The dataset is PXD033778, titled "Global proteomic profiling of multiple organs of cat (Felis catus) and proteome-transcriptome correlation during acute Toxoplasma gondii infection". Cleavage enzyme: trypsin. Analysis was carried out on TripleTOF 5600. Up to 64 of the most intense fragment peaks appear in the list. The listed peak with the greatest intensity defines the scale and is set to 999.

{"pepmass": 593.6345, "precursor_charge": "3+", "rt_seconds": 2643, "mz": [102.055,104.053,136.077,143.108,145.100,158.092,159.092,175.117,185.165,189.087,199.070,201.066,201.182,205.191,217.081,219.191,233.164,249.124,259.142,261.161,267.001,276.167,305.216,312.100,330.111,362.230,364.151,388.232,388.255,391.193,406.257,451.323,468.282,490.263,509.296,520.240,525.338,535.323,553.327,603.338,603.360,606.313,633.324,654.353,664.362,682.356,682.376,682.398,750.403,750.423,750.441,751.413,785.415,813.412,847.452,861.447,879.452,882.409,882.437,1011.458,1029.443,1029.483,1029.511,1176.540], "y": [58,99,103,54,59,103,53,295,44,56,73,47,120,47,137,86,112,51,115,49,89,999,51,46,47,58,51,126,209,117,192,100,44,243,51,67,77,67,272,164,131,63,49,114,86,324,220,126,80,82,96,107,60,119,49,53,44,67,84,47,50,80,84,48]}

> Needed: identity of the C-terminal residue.
Arginine, R.

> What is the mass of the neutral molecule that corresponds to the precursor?
1777.882 Da, where the mass equals 3 times (m/z − 1.00728).

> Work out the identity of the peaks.
y1 (175.117), y2 (276.167), y3 (391.193), y4 (490.263), y5 (603.338), y6 (750.423), y7 (879.452), b1 (406.257), b2 (553.327), b3 (682.376), b4 (813.412), b6 (1029.483), b7 (1176.540), y1-NH3 (158.092), y2-NH3 (259.142), y7-H2O (861.447), b2-H2O (535.323), b3-H2O (664.362), b5-H2O (882.437), b6-H2O (1011.458), a2 (525.338), a4 (785.415), SE-CO internal (189.087), SE-H2O internal (199.070), SE internal (217.081), FI-CO internal (233.164), FI internal (261.161), SEF internal (364.151), Imm-E (102.055), Imm-M (104.053)

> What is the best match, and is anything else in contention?
(+304.21)-TFEMSEFIVDTR
Estimated probability: 0.99
Other contenders: none

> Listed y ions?
y1, y2, y3, y4, y5, y6 and y7.

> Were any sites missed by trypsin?
The peptide contains none.

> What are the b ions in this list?
b1, b2, b3, b4, b6 and b7.